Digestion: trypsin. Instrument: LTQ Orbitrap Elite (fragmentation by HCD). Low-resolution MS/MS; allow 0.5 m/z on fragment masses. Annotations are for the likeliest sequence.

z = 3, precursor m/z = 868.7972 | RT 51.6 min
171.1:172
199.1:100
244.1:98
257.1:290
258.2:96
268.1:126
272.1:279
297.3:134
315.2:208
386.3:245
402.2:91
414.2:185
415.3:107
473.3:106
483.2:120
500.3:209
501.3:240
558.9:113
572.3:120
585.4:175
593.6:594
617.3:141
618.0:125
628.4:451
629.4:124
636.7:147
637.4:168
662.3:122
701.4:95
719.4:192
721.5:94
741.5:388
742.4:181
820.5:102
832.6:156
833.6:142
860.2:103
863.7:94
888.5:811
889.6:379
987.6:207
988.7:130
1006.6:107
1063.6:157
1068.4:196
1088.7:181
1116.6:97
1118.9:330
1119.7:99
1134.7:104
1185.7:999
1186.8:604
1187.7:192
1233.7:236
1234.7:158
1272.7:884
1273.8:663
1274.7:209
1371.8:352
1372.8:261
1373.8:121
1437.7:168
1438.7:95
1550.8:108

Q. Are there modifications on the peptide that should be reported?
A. No, none.

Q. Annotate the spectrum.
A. b2 at 171.1, y2 at 272.1, b4-H2O at 297.3, b4 at 315.2, y3 at 386.3, b5 at 414.2, y4-NH3 or b6-H2O at 483.2, y4 at 500.3, b6 at 501.3, b12-H2O^2 at 558.9, b7 at 572.3, y10^2 at 593.6, b13^2 at 617.3, y5 at 628.4, y5 13C at 629.4, b8-H2O or b15-H2O^2 at 701.4, b8 at 719.4, y6 at 741.5, y6 13C at 742.4, b9 at 832.6, y7 at 888.5, y7 13C at 889.6, y8 at 987.6, y8 13C at 988.7, y9 at 1088.7, b12-H2O at 1116.6, b12 at 1134.7, y10 at 1185.7, y10 13C at 1186.8, b13 at 1233.7, b13 13C at 1234.7, y11 at 1272.7, y11 13C at 1273.8, y12 at 1371.8, y12 13C at 1372.8

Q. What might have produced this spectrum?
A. AVSGVSAFLTSNVVSPTVFLQNNPR
Confidence: very strong

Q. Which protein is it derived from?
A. Uncharacterized protein (Ccel_0402, B8I5X0, Ruminiclostridium cellulolyticum), residues 70 to 94.